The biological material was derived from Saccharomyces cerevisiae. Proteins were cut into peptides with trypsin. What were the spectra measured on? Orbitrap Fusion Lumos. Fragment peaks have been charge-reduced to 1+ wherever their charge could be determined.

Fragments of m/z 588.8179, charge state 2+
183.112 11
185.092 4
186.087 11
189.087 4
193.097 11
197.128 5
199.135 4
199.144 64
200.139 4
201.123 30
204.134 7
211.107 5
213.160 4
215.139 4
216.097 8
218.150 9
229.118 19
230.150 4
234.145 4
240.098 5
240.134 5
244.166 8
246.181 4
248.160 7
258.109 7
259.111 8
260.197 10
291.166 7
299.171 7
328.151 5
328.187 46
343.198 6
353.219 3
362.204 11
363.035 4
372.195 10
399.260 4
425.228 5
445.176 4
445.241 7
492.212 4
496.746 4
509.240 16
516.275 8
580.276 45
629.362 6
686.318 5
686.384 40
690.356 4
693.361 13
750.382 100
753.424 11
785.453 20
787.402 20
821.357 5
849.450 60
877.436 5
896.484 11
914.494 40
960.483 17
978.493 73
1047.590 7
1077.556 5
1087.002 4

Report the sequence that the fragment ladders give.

A precursor at m/z 588.8179 with charge 2+ means a neutral mass of 1175.621 Da.

Start at 19.018 (water plus a proton) and follow the y series from the C-terminus:
y2 248.160: +229.142 = a mass that would fit K + T
y3 362.204: +114.044 = N
y4 509.240: +147.036 = M(+15.99)
y5 580.276: +71.036 = A
y6 693.361: +113.085 = L/I
y7 750.382: +57.021 = G
y8 849.450: +99.068 = V
y9 978.493: +129.043 = E
y10 1077.556: +99.063 = V
MH+ exceeds the last y ion by 99.07, corresponding to V

b-ion ladder, read starting at the N-terminus, from a single proton (1.007):
b2 199.144: +198.137 = possibly V + V
b3 328.187: +129.043 = E

The steps fix VVEVGLAM(ox)N{229.142}, where a mass stands for residues that they leave open. Mass does not tell L from I, so L stands for either.

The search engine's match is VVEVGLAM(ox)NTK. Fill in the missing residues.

The gap of 229.142 is TK, calculated 229.143.
Peptide mass: 1175.622 Da (calculated).

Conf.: near certain
Explained peaks: 199.14 = b2 | 201.12 = int VE-28 | 211.11 = int VE-18 | 216.10 = int NT | 229.12 = int VE | 230.15 = y2-18 | 248.16 = y2 | 328.19 = b3 | 362.20 = y3 | 425.23 = y8^2 | 445.24 = y4-64 | 492.21 = y4-17 | 509.24 = y4 | 516.28 = y5-64 | 580.28 = y5 | 629.36 = y6-64 | 686.38 = y7-64 | 693.36 = y6 | 750.38 = y7 | 785.45 = y8-64 | 849.45 = y8 | 914.49 = y9-64 | 960.48 = y9-18 | 978.49 = y9 | 1077.56 = y10